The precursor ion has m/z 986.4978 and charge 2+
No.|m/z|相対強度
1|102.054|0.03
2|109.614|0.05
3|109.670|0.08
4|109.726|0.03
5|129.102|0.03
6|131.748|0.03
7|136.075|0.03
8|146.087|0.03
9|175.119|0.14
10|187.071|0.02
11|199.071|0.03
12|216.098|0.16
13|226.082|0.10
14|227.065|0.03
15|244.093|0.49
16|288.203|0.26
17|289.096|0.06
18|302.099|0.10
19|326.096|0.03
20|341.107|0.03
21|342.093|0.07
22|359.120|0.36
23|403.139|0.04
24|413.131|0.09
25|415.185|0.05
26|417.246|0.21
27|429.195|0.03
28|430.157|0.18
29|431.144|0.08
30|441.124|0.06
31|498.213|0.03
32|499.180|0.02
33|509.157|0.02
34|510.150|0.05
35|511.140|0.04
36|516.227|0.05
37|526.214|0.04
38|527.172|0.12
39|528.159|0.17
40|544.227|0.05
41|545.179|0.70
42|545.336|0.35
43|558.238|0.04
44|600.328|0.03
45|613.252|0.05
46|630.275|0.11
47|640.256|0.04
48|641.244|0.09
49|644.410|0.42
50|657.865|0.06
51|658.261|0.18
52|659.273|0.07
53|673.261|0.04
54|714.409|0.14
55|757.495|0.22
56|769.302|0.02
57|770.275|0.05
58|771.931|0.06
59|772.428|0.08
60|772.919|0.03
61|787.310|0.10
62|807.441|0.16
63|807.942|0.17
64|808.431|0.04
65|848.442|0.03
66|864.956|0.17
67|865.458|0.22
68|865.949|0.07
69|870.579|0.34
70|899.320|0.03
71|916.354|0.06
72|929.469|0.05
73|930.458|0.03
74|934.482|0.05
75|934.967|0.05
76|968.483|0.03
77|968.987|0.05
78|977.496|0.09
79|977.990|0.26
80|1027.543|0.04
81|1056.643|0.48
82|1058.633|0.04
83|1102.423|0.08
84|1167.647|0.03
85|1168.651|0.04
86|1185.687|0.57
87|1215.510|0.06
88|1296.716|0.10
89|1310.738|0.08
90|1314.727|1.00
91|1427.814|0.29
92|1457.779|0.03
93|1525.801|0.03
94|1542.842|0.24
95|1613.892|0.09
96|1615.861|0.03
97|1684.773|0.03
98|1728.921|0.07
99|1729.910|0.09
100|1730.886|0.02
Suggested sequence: NEDADIEEADLIVKEIR (prob. 0.99)
Mods: none | Elemental formula: C83H138N22O33 | Calculated mass: 1970.9797 Da | Precursor error: +0.7 ppm | Explained intensity: 80% | Cleavages seen: 15 of 16 | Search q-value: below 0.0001 | Organism: Cellulophaga lytica | Precursor neutral mass: 1970.981 Da
Interpreted peaks: 1314.727 is y11 | 545.179 is b5 | 1185.687 is y10 | 244.093 is b2 | 1056.643 is y9 | 644.410 is y5 | 359.120 is b3 | 545.336 is y4 | 870.579 is y7 | 1427.814 is y12 | 288.203 is y2 | 977.990 is parent-NH3 2+ | 1542.842 is y13 | 865.458 is y15 2+ 13C | 757.495 is y6 | 417.246 is y3 | 430.157 is b4 | 864.956 is y15 2+ | 807.942 is y14 2+ 13C | 528.159 is b5-NH3 | 216.098 is a2 | 807.441 is y14 2+ | 175.119 is y1 | 714.409 is y12 2+ | 527.172 is b5-H2O | 226.082 is b2-H2O | 302.099 is int. DAD | 787.310 is b7 | 1296.716 is y11-H2O | 977.496 is parent-H2O 2+ | 413.131 is b4-NH3 | 641.244 is b6-NH3 | 1102.423 is b10 | 772.428 is y13 2+ 13C | 431.144 is int. EDAD | 342.093 is b3-NH3 | 916.354 is b8 | 1215.510 is b11 | 657.865 is y11 2+ | 771.931 is y13 2+ | 929.469 is y16 2+ | 415.185 is int. DADI | 640.256 is b6-H2O | 1168.651 is y10-NH3 | 227.065 is b2-NH3 | 341.107 is b3-H2O | 899.320 is b8-NH3 | 1525.801 is y13-NH3 | 429.195 is int. ADIE | 102.054 is immonium E | 769.302 is b7-H2O | 187.071 is int. DA

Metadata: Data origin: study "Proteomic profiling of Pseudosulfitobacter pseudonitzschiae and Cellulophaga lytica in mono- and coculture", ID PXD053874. The study's record names Cellulophaga lytica and Pseudosulfitobacter pseudonitzschiae. Sample details: material: cells from agar colonies; medium: RMAR agar (1.2% agar). Proteins were cut into peptides with trypsin. Instrument: Orbitrap Exploris 480 (fragmentation by HCD).